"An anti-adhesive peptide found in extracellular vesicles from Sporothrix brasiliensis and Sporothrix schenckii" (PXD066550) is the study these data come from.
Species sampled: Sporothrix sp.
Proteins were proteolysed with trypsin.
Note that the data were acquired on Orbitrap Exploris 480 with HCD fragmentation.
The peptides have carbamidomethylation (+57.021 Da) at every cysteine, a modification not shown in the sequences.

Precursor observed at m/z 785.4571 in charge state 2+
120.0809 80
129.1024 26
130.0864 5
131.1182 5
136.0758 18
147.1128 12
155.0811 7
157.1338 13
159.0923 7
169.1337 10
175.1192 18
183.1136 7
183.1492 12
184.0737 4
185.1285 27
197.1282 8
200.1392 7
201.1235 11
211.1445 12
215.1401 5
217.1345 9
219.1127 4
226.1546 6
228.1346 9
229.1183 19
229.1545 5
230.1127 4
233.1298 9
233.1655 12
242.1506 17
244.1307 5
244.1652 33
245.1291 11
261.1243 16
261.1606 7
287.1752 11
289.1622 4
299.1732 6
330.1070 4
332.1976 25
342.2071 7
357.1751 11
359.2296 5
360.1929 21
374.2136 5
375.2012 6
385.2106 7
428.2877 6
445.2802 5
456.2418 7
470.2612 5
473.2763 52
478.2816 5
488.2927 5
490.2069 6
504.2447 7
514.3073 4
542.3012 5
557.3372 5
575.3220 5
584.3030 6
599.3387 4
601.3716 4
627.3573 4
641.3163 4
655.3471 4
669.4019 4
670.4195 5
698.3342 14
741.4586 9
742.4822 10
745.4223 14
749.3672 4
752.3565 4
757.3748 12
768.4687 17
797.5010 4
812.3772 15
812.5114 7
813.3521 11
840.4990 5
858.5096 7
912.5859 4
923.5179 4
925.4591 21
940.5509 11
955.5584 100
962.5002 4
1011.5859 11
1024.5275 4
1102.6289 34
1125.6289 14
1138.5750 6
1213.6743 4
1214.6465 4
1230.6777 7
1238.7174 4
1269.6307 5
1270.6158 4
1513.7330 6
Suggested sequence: LAFLNAQAALEALPK
Estimated probability: 99%
Mass error: +4.5 ppm; From protein: glycerol-3-phosphate dehydrogenase (GUT2_1, A0ABP0BD51); Location: 597-611; Measured neutral mass: 1568.900 Da
Assigned peaks:
  147.1128 y1 +K
  244.1652 y2 +P
  428.2877 y4 +AL
  557.3372 y5 +E
  670.4195 y6 +L
  741.4586 y7 +A
  940.5509 y9 +QA
  1011.5859 y10 +A
  1125.6289 y11 +N
  1238.7174 y12 +L
  185.1285 b2 +LA
  332.1976 b3 +F
  445.2802 b4 +L
  1213.6743 b12
  129.1024 y1-H2O
  130.0864 y1-NH3
  226.1546 y2-H2O
  923.5179 y9-NH3
  542.3012 b5-NH3
  157.1338 a2
  299.1732 internal-LNA
  375.2012 internal-FLN
  385.2106 internal-AALE
  120.0809 Imm-F